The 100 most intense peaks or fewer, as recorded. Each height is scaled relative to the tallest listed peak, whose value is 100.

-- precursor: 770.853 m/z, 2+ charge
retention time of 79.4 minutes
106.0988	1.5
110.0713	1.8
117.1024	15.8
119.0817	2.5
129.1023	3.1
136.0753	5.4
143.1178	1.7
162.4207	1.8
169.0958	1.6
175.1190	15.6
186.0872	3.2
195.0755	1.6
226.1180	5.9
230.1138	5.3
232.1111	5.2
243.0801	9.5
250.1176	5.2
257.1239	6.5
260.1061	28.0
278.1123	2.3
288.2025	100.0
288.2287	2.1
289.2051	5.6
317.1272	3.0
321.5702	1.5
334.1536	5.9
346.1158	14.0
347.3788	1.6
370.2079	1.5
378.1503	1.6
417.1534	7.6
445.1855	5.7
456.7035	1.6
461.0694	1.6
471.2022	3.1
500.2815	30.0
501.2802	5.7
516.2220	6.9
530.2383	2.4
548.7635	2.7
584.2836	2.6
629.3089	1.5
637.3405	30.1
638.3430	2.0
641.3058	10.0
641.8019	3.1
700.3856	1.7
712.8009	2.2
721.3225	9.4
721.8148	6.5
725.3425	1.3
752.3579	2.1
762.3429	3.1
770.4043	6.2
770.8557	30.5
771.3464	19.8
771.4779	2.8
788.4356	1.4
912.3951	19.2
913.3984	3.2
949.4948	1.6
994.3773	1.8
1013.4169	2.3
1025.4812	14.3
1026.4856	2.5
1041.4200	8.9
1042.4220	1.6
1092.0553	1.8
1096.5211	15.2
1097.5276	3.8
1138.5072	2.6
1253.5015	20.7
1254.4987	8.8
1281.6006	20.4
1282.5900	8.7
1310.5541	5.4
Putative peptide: VC[Carbamidomethyl]GQAIC[Carbamidomethyl]DHPDIR [99%]
Calculated monoisotopic mass: 1539.6922 Da
Intensity explained: 75%
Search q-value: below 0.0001
Protein: 10-formyltetrahydrofolate dehydrogenase (TRIADDRAFT_37496, B3RUH8)
Residues: 650-662
Order taken from the database: C7-D8, P10-D11
Matched peaks: 288.20 y2, 770.86 precursor^2, 637.34 y5, 500.28 y4, 260.11 b2, 1253.50 b11, 1281.60 y11, 912.40 y7, 175.12 y1, 1096.52 y9, 1025.48 y8, 346.12 C[Carbamidomethyl]GQ internal, 641.31 y11^2, 721.32 y12^2, 1041.42 b9, 1254.50 b11+i, 417.15 C[Carbamidomethyl]GQA internal, 516.22 b5, 257.12 GQA internal, 445.19 b4, 501.28 y4+i, 289.21 y2+i, 232.11 a2, 1097.53 y9+i, 913.40 y7+i, 186.09 GQ internal, 762.34 precursor-17^2, 641.80 y11^2+i, 317.13 b3, 548.76 y9^2, 1026.49 y8+i, 712.80 y12-17^2, 638.34 y5+i, 110.07 immonium H, 456.70 y7^2, 1042.42 b9+i, 629.31 b6, 370.21 GQAI internal

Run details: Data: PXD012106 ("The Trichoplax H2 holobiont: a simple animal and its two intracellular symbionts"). Biological source: Trichoplax sp. H2. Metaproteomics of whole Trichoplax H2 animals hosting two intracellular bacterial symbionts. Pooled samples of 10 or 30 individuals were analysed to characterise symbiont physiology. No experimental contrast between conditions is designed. Sample details: material: whole animals. Digested with trypsin. Measured on Q Exactive (HCD).